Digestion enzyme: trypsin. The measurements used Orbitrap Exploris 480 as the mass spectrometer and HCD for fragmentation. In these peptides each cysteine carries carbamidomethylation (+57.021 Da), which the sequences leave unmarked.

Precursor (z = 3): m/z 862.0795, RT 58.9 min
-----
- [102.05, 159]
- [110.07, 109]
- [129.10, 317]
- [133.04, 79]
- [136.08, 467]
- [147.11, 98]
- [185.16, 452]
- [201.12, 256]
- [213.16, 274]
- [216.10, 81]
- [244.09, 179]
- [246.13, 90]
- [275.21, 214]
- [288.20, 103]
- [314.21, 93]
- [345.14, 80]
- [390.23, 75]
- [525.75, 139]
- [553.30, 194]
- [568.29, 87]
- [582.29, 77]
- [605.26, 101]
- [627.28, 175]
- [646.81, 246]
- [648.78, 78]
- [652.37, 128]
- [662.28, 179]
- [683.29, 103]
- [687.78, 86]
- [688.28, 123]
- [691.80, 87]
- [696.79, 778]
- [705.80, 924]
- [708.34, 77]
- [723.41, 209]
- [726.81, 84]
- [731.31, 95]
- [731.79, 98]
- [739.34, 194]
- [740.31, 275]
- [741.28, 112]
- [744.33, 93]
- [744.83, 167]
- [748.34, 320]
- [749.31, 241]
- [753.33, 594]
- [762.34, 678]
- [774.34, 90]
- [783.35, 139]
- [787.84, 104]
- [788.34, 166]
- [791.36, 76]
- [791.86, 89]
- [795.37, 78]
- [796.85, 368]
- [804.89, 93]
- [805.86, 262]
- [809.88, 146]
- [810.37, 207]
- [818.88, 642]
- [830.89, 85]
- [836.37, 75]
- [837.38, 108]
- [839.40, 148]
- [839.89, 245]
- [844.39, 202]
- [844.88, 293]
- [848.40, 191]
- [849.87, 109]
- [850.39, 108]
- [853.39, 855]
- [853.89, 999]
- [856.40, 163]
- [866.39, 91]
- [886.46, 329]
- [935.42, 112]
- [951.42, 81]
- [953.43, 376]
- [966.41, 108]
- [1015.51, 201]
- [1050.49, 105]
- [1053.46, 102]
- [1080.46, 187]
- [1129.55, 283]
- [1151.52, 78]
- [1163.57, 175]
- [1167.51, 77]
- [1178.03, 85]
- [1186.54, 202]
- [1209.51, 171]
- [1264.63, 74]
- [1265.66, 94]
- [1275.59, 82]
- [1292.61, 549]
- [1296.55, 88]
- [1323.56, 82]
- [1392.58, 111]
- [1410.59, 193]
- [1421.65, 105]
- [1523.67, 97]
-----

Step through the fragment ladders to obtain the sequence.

Precursor record: m/z 862.0795 | charge 3+ | neutral mass 2583.217 Da.

y ions, from the C-terminus, starting at water plus a proton (19.018):
y1 147.11: +128.09 = K
y2 275.21: +128.10 = K
y3 390.23: +115.02 = D
y4 553.30: +163.07 = Y
y5 652.37: +99.07 = V
y6 723.41: +71.04 = A
y7 886.46: +163.05 = Y
y8 1015.51: +129.05 = E
y9 1129.55: +114.04 = N
y11 1421.65: +292.10 = perhaps E + Y (order unknown)
The whole peptide (MH+) lies 1162.57 above the last y ion, matching an unresolved gap

b ladder, read from the N-terminal end, beginning with a proton (1.007):
b2 213.16: +212.15 = perhaps L/I + V (order unknown)
b ion 866.39: +653.23 = an unresolved gap
b ion 953.43: +87.04 = S
b ion 1050.49: +97.06 = P
b ion 1163.57: +113.08 = L/I
b ion 1292.61: +129.04 = E

Given the precursor mass, the b ion at 1292.61 and the y ion at 1129.55 break bonds that are 163.07 apart: Y

Combined: [gap 212.15][gap 653.23]SPLEYNEYAVYDKK. These steps give only the mass of each gap. Read L as L or I.

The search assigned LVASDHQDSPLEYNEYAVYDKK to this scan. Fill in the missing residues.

212.15: LV, 212.152 by calculation
653.23: ASDHQD, 653.241 by calculation
Calculated mass 2583.213 Da; observed 2583.217 Da.

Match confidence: 0.99
Identified fragments: {"y1": 147.11, "y2": 275.21, "y3": 390.23, "y4": 553.30, "y5": 652.37, "y6": 723.41, "y7": 886.46, "y8": 1015.51, "y9": 1129.55, "y11": 1421.65, "y20 2+": 1186.54, "y20 3+": 791.36, "b2": 213.16, "b8": 866.39, "b9": 953.43, "b10": 1050.49, "b10 2+": 525.75, "b11": 1163.57, "b11 2+": 582.29, "b12": 1292.61, "b12 2+": 646.81, "b15 2+": 849.87, "y1-H2O": 129.10, "y20-NH3 2+": 1178.03, "b9-H2O": 935.42, "b12-NH3": 1275.59, "a2": 185.16, "prec-NH3 3+": 856.40, "E immonium": 102.05, "H immonium": 110.07, "Y immonium": 136.08}